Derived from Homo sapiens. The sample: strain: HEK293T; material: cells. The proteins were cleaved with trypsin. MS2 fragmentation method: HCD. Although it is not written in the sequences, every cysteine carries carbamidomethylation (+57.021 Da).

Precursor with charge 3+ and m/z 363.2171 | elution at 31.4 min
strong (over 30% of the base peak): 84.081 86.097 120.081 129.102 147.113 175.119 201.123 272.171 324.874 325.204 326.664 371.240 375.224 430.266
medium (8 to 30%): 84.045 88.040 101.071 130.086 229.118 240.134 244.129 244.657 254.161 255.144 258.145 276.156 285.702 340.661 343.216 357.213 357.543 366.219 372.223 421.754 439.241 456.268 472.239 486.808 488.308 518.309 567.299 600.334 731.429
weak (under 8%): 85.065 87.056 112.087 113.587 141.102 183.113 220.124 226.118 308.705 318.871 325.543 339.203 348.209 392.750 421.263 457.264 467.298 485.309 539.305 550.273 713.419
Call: DLKDKIVEK (very strong)
Formula: C48H86N12O16
Cleavages seen: 8 of 8
Protein's organism: Homo sapiens
Order not shown by the fragments: none
Peaks accounted for:
imm(E-H2O): 84.045
imm(K-NH3): 84.081
imm(L/I): 86.097
a1: 88.040
y1-H2O: 129.102
y1-NH3: 130.086
y1: 147.113
a2: 201.123
b2: 229.118
internal KD: 244.129
y4++: 244.657
y2-H2O: 258.145
y2: 276.156
y5++: 308.705
y8+++: 324.874
b3-H2O: 339.203
b6-H2O++: 348.209
b3: 357.213
parent-NH3+++: 357.543
y6++: 366.219
internal KDK: 372.223
y3: 375.224
y7-H2O++: 421.263
y7-NH3++: 421.754
y7++: 430.266
b4: 472.239
internal LKDK: 485.309
y8++: 486.808
y4: 488.308
b5: 600.334
b6: 713.419
y6: 731.429